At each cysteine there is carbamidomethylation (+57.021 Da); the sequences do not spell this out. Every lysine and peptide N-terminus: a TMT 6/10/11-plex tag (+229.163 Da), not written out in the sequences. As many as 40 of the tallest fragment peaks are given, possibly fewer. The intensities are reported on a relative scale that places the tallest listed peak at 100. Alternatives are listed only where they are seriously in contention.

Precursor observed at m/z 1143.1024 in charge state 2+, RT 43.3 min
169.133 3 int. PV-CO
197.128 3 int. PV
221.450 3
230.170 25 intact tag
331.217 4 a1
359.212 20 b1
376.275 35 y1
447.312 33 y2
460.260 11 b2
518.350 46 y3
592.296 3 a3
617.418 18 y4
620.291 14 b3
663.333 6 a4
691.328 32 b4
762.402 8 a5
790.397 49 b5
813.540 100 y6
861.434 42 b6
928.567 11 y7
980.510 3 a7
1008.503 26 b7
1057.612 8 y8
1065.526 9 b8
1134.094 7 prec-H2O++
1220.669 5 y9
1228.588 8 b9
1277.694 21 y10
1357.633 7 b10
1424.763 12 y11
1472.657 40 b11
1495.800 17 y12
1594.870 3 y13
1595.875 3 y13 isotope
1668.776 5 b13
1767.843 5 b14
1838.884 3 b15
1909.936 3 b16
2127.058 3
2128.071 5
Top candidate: ETCAVAFGYEDPVVAAK - confident, 99%
Monoisotopic mass: 2284.1815 Da; Precursor error: +3.8 ppm; Backbone bonds with an ion: 15 of 16; Stretches of unproven order: P12-V13

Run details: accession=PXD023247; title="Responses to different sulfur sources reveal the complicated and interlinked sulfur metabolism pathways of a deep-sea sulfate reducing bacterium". Organism(s): Oceanidesulfovibrio marinus. Experimental condition: run type: fraction series; strain: CS1; material: cells. Protease used: trypsin. Precursors were fragmented using HCD; instrument: Q Exactive Plus.